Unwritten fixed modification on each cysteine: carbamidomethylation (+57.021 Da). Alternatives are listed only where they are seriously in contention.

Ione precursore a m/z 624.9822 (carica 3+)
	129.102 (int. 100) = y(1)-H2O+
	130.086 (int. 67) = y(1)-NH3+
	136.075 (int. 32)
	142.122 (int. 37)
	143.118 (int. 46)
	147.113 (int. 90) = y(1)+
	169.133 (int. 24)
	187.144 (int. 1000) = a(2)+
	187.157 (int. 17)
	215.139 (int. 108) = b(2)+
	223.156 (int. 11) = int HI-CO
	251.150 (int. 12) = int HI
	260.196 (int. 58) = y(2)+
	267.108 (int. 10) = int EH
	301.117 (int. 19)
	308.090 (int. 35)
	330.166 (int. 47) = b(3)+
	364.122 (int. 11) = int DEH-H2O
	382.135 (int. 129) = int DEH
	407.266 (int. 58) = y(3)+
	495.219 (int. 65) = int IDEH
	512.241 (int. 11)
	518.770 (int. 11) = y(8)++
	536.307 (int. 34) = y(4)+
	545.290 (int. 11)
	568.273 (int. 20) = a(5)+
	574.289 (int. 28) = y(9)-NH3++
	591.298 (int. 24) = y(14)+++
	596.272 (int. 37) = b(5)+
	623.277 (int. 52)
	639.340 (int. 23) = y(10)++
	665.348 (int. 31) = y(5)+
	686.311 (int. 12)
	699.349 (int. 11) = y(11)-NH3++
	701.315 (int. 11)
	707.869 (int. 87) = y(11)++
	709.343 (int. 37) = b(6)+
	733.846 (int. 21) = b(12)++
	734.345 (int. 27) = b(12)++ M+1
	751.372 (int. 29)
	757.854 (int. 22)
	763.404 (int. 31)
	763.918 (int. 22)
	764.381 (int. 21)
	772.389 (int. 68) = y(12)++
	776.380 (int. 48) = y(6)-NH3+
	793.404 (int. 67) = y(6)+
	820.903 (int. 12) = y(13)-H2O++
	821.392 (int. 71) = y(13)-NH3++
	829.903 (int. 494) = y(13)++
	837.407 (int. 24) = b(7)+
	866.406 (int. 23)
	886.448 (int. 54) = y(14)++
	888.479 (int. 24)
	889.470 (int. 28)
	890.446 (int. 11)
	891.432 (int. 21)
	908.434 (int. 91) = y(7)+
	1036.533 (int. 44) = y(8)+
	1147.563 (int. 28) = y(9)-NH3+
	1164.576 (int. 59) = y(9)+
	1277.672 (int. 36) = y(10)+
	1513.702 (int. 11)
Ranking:
* TIDEHIQKDQEEFLK | 0.99
Mods: none | Molecular formula: C82H129N21O29 | Calculated monoisotopic mass: 1871.9265 Da | Matched intensity: 86% | Cleavages seen: 14 of 14 | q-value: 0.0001 | Precursor neutral mass: 1871.925 Da | Residues the ladder does not order: none

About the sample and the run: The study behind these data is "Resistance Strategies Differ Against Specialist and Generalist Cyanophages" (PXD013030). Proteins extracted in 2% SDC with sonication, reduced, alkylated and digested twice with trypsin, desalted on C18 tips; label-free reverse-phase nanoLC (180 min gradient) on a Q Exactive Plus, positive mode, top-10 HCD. Conditions of this sample: organism: Synechococcus; treatment: cyanophage infection. The proteins had been digested by trypsin. Note that fragmentation was by HCD.